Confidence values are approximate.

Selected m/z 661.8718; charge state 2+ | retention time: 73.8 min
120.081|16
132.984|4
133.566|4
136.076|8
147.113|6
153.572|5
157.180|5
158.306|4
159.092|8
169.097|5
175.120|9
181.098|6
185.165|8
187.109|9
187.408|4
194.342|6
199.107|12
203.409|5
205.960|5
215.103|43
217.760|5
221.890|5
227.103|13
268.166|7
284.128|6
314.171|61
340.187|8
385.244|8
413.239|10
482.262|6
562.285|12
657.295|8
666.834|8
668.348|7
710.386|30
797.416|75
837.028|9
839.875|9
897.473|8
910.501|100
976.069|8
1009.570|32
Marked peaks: 175.120 y1 +R; 710.386 y6; 797.416 y7 +S; 910.501 y8 +I; 1009.570 y9 +V; 215.103 b2 +VD; 314.171 b3 +V; 413.239 b4 +V; 187.109 a2; 385.244 a4; 120.081 imm F
Proposed peptide: VDVVISSFSITR
Confidence: 99%
Mods: none; Molecular formula: C59H99N15O19; Calculated monoisotopic mass: 1321.7242 Da; Error: +3.7 ppm; Intensity explained: 65%; Backbone bonds with an ion: 6 of 11; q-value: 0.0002; Protein match: LysM domain-containing protein (THSYN_00435, A0A2K8U216); Order not fixed by the main ion series: V1-D2, S7-T11

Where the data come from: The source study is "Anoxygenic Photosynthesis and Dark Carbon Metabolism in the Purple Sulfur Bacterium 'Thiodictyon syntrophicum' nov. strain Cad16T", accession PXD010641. Organism(s): Candidatus Thiodictyon syntrophicum str. Cad16. Sample details: strain: Cad16T; genome: GCA_002813775.1; material: cells from in situ dialysis bag culture; medium: autotrophic Pfennig's medium II; setting: Lake Cadagno chemocline, in situ. Proteolytic enzyme: trypsin. MS2 spectra: HCD, acquired on Q Exactive.